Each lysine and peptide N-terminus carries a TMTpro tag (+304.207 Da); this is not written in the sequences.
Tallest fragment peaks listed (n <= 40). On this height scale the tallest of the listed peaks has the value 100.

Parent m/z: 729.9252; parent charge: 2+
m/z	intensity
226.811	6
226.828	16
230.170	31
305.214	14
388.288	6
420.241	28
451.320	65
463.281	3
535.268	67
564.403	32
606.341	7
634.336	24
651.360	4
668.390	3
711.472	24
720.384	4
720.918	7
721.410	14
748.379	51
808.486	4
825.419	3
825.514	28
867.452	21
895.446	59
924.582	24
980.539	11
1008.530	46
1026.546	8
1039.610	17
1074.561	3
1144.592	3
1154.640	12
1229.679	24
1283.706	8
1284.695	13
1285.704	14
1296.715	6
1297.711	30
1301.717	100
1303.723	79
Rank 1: DDVNFLK
Match probability: 0.99
Modified residues: only the fixed ones; Calculated mass: 1457.8375 Da; Mass error: -1.1 ppm; Cleavages seen: 6 of 6; Measured neutral mass: 1457.836 Da
Peak assignments: whole tag = 305.214; b1+ = 420.241; y1+ = 451.320; b2+ = 535.268; y2+ = 564.403; a3+ = 606.341; b3+ = 634.336; y3+ = 711.472; a4+ = 720.384; parent-H2O++ = 720.918; parent-NH3++ = 721.410; b4+ = 748.379; y4-NH3+ = 808.486; y4+ = 825.514; a5+ = 867.452; b5+ = 895.446; y5+ = 924.582; a6+ = 980.539; b6+ = 1008.530; y6+ = 1039.610

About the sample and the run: Enzyme used for proteolysis: trypsin. Recorded on Orbitrap Fusion Lumos.